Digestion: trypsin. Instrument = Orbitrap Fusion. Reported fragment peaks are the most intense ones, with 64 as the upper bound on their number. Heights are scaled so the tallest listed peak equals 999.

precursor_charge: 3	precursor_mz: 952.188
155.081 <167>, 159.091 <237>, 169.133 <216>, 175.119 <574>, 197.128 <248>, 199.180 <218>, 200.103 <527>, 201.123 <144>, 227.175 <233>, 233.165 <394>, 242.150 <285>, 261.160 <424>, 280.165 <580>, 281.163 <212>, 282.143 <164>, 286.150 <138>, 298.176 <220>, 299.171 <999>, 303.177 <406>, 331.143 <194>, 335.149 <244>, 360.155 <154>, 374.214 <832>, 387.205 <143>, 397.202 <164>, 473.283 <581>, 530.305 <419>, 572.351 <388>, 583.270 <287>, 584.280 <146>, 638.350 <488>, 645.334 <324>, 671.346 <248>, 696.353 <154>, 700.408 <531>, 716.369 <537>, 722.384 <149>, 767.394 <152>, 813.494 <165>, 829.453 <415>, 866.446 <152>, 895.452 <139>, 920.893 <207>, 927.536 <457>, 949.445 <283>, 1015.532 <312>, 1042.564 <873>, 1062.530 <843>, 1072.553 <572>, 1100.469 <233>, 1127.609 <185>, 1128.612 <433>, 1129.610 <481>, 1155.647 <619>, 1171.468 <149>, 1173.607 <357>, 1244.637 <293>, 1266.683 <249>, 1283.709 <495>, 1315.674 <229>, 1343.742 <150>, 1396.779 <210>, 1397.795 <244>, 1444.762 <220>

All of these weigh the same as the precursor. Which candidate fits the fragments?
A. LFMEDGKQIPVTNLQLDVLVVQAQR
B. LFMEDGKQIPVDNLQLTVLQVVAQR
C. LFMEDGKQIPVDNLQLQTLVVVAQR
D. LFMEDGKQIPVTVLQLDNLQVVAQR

D.

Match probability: 0.99
Fragment ions:
* 169.133 = internal PV-CO
* 175.119 = y1
* 197.128 = internal PV
* 201.123 = internal VT
* 233.165 = a2
* 242.150 = internal QI
* 261.160 = b2
* 280.165 = internal PVT-H2O
* 286.150 = y2-NH3
* 298.176 = internal PVT
* 303.177 = y2
* 374.214 = y3
* 473.283 = y4
* 572.351 = y5
* 671.346 = b12-H2O++
* 700.408 = y6
* 813.494 = y7
* 927.536 = y8
* 949.445 = b8
* 1042.564 = y9
* 1062.530 = b9
* 1155.647 = y10
* 1266.683 = y11-NH3
* 1283.709 = y11
* 1396.779 = y12
* 1397.795 = y12 13C
Probable co-eluting peptide: QAVPGLEADLAQGDTAAATGWLADQVQR/3 at m/z 951.48, with b2 200.103, b3 299.171, y4 530.305, y5 645.334, y6 716.369, y7 829.453, y8 1015.532, y9 1072.553, y10 1173.607, y11 1244.637, y12 1315.674